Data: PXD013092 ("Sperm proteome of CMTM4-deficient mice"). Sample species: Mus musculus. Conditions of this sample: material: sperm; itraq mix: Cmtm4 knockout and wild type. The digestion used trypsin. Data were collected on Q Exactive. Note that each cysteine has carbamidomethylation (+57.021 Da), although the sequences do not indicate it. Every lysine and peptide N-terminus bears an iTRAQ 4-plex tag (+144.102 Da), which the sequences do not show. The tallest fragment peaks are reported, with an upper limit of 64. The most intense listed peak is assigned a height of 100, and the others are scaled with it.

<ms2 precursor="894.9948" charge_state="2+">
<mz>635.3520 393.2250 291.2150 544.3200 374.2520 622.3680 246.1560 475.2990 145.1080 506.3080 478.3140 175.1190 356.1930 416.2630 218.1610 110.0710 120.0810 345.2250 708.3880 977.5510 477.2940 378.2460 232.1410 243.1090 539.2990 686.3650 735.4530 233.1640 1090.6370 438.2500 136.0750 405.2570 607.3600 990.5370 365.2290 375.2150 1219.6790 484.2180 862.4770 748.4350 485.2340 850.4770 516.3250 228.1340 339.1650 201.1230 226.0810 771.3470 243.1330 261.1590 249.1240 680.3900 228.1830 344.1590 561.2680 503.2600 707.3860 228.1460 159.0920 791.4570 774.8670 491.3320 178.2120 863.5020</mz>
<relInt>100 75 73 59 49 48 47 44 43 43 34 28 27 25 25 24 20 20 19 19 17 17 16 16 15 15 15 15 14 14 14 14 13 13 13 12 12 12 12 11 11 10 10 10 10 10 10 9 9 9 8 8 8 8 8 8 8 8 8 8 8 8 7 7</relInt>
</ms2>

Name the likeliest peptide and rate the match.
* TFIEINQIFTM(+15.99)K	secure

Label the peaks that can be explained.
291.22 [y1+], 438.25 [y2+], 539.30 [y3+], 686.37 [y4+], 246.16 [b1+], 393.23 [b2+], 506.31 [b3+], 635.35 [b4+], 748.44 [b5+], 862.48 [b6+], 990.54 [b7+], 374.25 [y2-CH4SO+], 475.30 [y3-CH4SO+], 622.37 [y4-CH4SO+], 735.45 [y5-CH4SO+], 977.55 [y7-CH4SO+], 1090.64 [y8-CH4SO+], 1219.68 [y9-CH4SO+], 375.22 [b2-H2O+], 218.16 [a1+], 365.23 [a2+], 478.31 [a3+], 607.36 [a4+], 356.19 [internal INQ], 485.23 [internal EINQ], 503.26 [internal NQIF], 120.08 [imm(F)], 145.11 [whole tag]